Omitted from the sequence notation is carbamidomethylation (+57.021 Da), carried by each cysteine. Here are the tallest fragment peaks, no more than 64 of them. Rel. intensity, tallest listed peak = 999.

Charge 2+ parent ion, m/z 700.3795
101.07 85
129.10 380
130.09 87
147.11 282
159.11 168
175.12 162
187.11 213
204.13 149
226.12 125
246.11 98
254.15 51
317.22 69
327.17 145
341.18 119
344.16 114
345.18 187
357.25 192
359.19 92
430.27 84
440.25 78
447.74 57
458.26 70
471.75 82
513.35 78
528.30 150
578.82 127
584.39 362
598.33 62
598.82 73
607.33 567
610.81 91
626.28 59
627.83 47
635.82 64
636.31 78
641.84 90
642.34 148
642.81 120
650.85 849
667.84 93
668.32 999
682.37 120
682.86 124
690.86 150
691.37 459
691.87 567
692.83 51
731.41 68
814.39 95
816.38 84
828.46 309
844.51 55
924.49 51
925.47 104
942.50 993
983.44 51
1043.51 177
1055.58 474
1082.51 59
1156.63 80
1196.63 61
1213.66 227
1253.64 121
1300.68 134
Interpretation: VSGTLNEDARPIK
ID confidence: 99%
Theoretical neutral mass: 1398.7467 Da
Mass error: -1.6 ppm
Bonds covered: 10 of 12
Precursor neutral mass: 1398.744 Da
Fragment annotation:
101.07 85 ?
129.10 380 y1-H2O
130.09 87 y1-NH3
147.11 282 y1
159.11 168 a2
175.12 162 ?
187.11 213 b2
204.13 149 ?
226.12 125 b3-H2O
246.11 98 internal SGT
254.15 51 ?
317.22 69 ?
327.17 145 b4-H2O
341.18 119 ?
344.16 114 ?
345.18 187 b4
357.25 192 y3
359.19 92 internal SGTL
430.27 84 a5
440.25 78 b5-H2O
447.74 57 ?
458.26 70 b5
471.75 82 y8^2
513.35 78 y4
528.30 150 y9^2
578.82 127 y10^2
584.39 362 y5
598.33 62 y11-H2O^2
598.82 73 y11-NH3^2
607.33 567 y11^2
610.81 91 ?
626.28 59 ?
627.83 47 ?
635.82 64 ?
636.31 78 ?
641.84 90 y12-H2O^2
642.34 148 y12-NH3^2
642.81 120 ?
650.85 849 y12^2
667.84 93 ?
668.32 999 ?
682.37 120 ?
682.86 124 ?
690.86 150 ?
691.37 459 prec-H2O^2
691.87 567 prec-NH3^2
692.83 51 ?
731.41 68 ?
814.39 95 ?
816.38 84 b8
828.46 309 y7
844.51 55 ?
924.49 51 y8-H2O
925.47 104 y8-NH3
942.50 993 y8
983.44 51 ?
1043.51 177 b10
1055.58 474 y9
1082.51 59 ?
1156.63 80 y10
1196.63 61 y11-NH3
1213.66 227 y11
1253.64 121 b12
1300.68 134 y12

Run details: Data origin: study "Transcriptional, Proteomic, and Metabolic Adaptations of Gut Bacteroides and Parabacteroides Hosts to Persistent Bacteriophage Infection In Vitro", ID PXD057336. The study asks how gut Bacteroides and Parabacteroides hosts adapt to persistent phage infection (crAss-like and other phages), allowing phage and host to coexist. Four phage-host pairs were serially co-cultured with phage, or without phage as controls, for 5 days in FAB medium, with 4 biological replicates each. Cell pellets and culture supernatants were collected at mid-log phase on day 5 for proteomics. Digestion protease: trypsin. The peptide ions were fragmented by HCD; the mass spectrometer was Orbitrap Exploris 480.